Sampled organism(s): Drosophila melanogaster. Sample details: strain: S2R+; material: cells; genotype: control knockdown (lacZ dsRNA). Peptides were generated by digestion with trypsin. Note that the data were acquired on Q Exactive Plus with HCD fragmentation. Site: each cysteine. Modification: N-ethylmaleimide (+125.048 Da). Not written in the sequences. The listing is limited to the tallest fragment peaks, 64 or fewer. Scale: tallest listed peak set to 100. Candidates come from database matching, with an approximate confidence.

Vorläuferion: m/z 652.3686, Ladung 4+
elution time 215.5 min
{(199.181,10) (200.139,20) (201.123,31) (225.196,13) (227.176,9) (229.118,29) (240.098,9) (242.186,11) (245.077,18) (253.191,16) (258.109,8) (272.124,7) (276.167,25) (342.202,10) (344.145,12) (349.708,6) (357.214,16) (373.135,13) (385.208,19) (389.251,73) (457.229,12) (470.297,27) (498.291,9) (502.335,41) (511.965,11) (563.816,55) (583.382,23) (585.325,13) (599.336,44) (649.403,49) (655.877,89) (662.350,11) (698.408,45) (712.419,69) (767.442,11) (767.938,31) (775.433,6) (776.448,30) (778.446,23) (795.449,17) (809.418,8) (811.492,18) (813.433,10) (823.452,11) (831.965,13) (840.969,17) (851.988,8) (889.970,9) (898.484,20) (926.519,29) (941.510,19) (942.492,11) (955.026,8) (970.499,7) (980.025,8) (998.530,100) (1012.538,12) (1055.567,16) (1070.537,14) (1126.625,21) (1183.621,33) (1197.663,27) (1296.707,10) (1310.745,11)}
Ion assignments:
276.167: y2
389.251: y3
502.335: y4
649.403: y5
778.446: y6
941.510: y7
998.530: y8
1126.625: y9
563.816: y9(2+)
1197.663: y10
599.336: y10(2+)
1310.745: y11
655.877: y11(2+)
712.419: y12(2+)
776.448: y13(2+)
840.969: y14(2+)
898.484: y15(2+)
955.026: y16(2+)
1012.538: y17(2+)
242.186: b2
357.214: b3
470.297: b4
583.382: b5
698.408: b6
349.708: b6(2+)
811.492: b7
926.519: b8
1055.567: b9
1183.621: b10
1296.707: b11
767.442: y13-H2O(2+)
767.938: y13-NH3(2+)
831.965: y14-H2O(2+)
889.970: y15-NH3(2+)
199.181: int II-CO
200.139: int AK
201.123: int DI-CO
227.176: int II
229.118: int DI
240.098: int EQ-H2O
245.077: int DE
258.109: int EQ
342.202: int DII
344.145: int DLD
373.135: int DEQ
457.229: int DIID
Top hit: IKDIIDLDEQILAKGYEFLLTR - firm
Molecular formula: C120H196N28O36; Calculated mass: 2605.4367 Da; Backbone bonds with an ion: 19 of 21; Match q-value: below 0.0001; Measured neutral mass: 2605.445 Da; Residues whose order the peaks leave open: I1-K2, T21-R22